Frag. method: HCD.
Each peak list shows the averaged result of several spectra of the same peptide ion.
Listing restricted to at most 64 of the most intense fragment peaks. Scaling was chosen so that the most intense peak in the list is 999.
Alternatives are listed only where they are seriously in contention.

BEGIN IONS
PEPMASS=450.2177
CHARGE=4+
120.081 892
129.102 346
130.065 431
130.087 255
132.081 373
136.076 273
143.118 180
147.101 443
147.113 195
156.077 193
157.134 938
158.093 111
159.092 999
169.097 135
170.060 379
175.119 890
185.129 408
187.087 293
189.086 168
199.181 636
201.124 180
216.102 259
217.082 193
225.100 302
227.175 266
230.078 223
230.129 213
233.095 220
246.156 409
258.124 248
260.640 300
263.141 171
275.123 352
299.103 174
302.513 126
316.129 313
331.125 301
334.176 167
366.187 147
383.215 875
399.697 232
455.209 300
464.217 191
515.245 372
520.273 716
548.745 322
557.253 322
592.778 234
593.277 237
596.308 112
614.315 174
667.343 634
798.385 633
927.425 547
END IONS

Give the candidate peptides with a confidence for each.
ALTDNVAWEMFHHAR
ID confidence: 99%

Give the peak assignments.
  120.081 imm. F
  157.134 a2
  158.093 y1-NH3
  159.092 imm. W
  175.119 y1
  185.129 b2
  189.086 internal TD-CO
  217.082 internal TD
  230.078 internal DN
  230.129 internal AW-CO
  246.156 y2
  258.124 internal AW
  260.640 y4^2
  275.123 internal HH
  316.129 internal WE
  331.125 internal TDN
  334.176 y5^2
  366.187 y3-NH3
  383.215 y3
  399.697 y6^2
  455.209 y7-H2O^2
  464.217 y7^2
  515.245 b5
  520.273 y4
  548.745 y8-NH3^2
  557.253 y8^2
  592.778 y9^2
  593.277 y9^2 13C
  596.308 b6-H2O
  614.315 b6
  667.343 y5
  798.385 y6
  927.425 y7

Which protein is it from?
Ribosomal RNA large subunit methyltransferase G (rlmG, P42596), residues 313 to 327.